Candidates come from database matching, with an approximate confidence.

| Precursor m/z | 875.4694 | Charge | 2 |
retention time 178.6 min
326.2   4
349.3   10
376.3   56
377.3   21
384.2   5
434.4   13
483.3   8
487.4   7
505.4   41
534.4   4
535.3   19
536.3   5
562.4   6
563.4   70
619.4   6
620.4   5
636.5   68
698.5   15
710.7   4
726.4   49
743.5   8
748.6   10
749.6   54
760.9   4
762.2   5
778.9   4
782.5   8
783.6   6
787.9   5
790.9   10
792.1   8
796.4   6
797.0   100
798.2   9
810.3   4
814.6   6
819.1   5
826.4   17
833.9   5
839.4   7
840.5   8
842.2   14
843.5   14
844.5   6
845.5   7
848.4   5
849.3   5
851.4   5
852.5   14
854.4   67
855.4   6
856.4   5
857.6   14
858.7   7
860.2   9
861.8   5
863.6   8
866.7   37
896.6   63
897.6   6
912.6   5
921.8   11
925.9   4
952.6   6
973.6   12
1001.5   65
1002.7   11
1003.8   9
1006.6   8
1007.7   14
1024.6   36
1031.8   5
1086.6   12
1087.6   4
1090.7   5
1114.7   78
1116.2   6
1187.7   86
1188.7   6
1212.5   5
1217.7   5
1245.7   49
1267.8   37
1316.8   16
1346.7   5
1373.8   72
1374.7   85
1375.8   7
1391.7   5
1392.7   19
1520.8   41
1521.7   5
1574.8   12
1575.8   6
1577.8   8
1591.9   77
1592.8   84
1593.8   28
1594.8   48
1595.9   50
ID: [TMT6plex]-FGEYQFLMEK[TMT6plex] - 99%
PTMs: a TMT 6/10/11-plex tag on the N-terminus and a TMT 6/10/11-plex tag on K10; Error: +1.7 ppm; Share of listed intensity explained: 57%; Cleavages seen: 9 of 9; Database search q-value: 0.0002; Measured neutral mass: 1748.924 Da; Order not fixed by the main ion series: none
Peak assignments:
ion	m/z
a1	349.3
y1	376.3
b1	377.3
b2	434.4
y2-H2O	487.4
y2	505.4
a3	535.3
b3	563.4
y3-NH3	619.4
y3	636.5
a4	698.5
b4	726.4
y4	749.6
b5	854.4
b5 isotope	855.4
p-H2O²⁺	866.7
y5	896.6
y5 isotope	897.6
a6	973.6
b6	1001.5
b6 isotope	1002.7
y6-H2O	1006.6
y6-NH3	1007.7
y6	1024.6
b7	1114.7
y7	1187.7
y7 isotope	1188.7
a8	1217.7
b8	1245.7
y8	1316.8
a9	1346.7
y9	1373.8
b9	1374.7
b9 isotope	1375.8

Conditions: The sample comes from Homo sapiens. Sample conditions: run type: fraction series; strain: Jurkat; material: cells; health: T-cell acute lymphoblastic leukemia cell line; time: 4 hours; tmt channels: vehicle (DMSO) x3, ALV1 1 µM, ALV2 1 µM; fraction: 23. Peptides were generated by digestion with trypsin. Fragment spectra were generated by CID and measured on Orbitrap Fusion Lumos. Expect fragment mass errors of up to 0.5 m/z.